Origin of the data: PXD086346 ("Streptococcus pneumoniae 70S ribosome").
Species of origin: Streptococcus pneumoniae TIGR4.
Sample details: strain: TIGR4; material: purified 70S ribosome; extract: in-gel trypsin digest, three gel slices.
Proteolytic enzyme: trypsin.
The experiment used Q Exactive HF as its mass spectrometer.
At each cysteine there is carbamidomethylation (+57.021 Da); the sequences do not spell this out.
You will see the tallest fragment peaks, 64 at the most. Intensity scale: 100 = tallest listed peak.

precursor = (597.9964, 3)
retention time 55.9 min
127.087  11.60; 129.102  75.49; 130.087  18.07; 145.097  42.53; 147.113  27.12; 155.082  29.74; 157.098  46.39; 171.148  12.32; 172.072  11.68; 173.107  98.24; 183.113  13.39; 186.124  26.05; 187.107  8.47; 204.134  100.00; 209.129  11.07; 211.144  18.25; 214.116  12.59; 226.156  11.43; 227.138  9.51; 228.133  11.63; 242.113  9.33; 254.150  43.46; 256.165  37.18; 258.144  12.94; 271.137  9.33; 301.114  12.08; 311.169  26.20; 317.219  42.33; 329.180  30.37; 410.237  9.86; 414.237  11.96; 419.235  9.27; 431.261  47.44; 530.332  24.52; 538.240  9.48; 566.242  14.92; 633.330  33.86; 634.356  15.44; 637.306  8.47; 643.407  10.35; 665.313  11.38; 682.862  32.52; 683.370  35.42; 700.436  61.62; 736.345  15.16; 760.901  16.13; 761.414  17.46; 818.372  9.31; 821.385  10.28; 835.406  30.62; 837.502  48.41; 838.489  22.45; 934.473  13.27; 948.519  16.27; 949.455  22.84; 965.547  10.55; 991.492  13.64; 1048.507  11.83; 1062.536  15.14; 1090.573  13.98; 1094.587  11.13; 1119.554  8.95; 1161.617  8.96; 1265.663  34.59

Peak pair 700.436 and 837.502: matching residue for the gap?
It works out to 137.066, which fits histidine (H) (residue mass 137.059).

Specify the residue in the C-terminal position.
Lysine [K].

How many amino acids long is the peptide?
Length: 18 residues.

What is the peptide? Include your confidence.
ATVGVVGNEQHGLVNLGK
P(correct): 99%

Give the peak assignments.
147.113 is y1, 204.134 is y2, 317.219 is y3, 431.261 is y4, 530.332 is y5, 643.407 is y6, 700.436 is y7, 837.502 is y8, 965.547 is y9, 1094.587 is y10, 1265.663 is y12, 633.330 is y12²⁺, 682.862 is y13²⁺, 760.901 is y15²⁺, 329.180 is b4, 129.102 is y1-H2O, 130.087 is y1-NH3, 186.124 is y2-H2O, 187.107 is y2-NH3, 414.237 is y4-NH3, 948.519 is y9-NH3, 155.082 is b2-H2O, 254.150 is b3-H2O, 311.169 is b4-H2O, 410.237 is b5-H2O, 145.097 is a2, 157.098 is int VG, 172.072 is int GN, 214.116 is int VN, 228.133 is int NL, 256.165 is int VGV, 258.144 is int TVG, 271.137 is int VGN, 301.114 is int GNE, 683.370 is y13²⁺+i

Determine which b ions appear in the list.
b4.

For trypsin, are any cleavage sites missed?
Count: 0.